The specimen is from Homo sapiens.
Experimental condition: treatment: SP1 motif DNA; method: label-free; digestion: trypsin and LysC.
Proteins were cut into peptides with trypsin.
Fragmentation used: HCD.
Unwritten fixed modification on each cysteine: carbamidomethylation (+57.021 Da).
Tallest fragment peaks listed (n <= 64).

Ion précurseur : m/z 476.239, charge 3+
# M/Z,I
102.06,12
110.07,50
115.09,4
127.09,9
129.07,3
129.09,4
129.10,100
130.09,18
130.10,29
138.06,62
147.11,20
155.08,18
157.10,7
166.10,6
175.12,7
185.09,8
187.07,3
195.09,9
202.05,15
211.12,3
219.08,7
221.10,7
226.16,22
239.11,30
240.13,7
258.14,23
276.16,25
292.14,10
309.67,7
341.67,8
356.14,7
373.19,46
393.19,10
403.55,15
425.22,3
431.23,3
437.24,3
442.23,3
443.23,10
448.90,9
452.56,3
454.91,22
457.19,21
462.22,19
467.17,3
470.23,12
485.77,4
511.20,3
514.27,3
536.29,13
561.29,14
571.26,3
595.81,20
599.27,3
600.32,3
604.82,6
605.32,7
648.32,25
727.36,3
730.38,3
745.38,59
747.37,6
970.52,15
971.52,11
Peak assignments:
- 102.06: immonium E
- 110.07: immonium H
- 129.10: y(1)-H2O
- 130.09: y(1)-NH3
- 147.11: y(1)
- 155.08: b(2)-CH4SO
- 157.10: internal VG
- 185.09: internal PS
- 187.07: internal GE
- 211.12: internal HT-CO
- 219.08: b(2)
- 221.10: internal HT-H2O
- 226.16: internal PK
- 239.11: internal HT
- 258.14: y(2)-H2O
- 276.16: y(2)
- 292.14: b(3)-CH4SO
- 341.67: b(6)²⁺
- 356.14: b(3)
- 373.19: y(7)²⁺
- 393.19: b(4)-CH4SO
- 403.55: y(11)³⁺
- 437.24: y(8)²⁺
- 452.56: y(12)³⁺
- 454.91: parent-CH4SO³⁺
- 457.19: b(4)
- 462.22: y(4)
- 470.23: parent-H2O³⁺
- 485.77: y(9)²⁺
- 536.29: y(10)²⁺
- 561.29: y(5)
- 595.81: y(11)-H2O²⁺
- 599.27: internal PSVGEE
- 604.82: y(11)²⁺
- 605.32: y(11)²⁺ 13C
- 648.32: y(6)
- 727.36: y(7)-H2O
- 745.38: y(7)
- 970.52: y(9)
Likeliest peptide: AM[Oxidation]HTPKPSVGEEK - 99%
Calculated mass: 1425.6922 Da; Cleavages seen: 11 of 12; Residues whose order the peaks leave open: G10-E11